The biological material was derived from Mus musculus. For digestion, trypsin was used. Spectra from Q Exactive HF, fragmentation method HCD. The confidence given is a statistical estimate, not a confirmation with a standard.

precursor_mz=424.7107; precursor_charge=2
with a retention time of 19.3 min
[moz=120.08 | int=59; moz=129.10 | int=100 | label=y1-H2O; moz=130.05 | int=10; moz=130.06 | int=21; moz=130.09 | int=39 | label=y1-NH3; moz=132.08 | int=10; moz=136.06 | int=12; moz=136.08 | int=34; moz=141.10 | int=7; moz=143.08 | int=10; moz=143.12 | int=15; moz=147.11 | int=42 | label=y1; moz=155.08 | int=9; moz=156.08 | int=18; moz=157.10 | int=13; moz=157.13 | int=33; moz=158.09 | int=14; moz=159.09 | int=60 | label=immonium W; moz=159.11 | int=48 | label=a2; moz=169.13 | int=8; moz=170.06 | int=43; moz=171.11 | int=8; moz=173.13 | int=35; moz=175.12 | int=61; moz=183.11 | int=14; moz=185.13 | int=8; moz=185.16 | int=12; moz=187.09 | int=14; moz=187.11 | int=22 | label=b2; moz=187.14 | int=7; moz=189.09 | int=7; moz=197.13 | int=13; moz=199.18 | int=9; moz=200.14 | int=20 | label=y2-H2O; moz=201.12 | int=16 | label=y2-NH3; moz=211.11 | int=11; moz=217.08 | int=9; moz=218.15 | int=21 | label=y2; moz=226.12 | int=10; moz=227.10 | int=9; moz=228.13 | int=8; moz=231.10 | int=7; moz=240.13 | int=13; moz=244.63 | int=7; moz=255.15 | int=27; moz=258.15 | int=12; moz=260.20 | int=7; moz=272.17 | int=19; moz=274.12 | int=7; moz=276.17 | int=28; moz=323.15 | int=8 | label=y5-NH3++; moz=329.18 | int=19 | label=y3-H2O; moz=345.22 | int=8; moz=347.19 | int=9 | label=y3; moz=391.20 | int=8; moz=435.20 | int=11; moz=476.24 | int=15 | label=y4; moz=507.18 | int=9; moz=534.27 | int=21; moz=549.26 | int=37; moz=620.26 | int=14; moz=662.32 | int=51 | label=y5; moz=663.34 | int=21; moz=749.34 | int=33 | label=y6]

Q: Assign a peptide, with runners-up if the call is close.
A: VSWEEAK
ID confidence: 0.99
Also possible: nothing close

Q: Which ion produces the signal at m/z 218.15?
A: The peak at m/z 218.15 is the ion y2, which here means the last 2 residues (AK), charge 1+.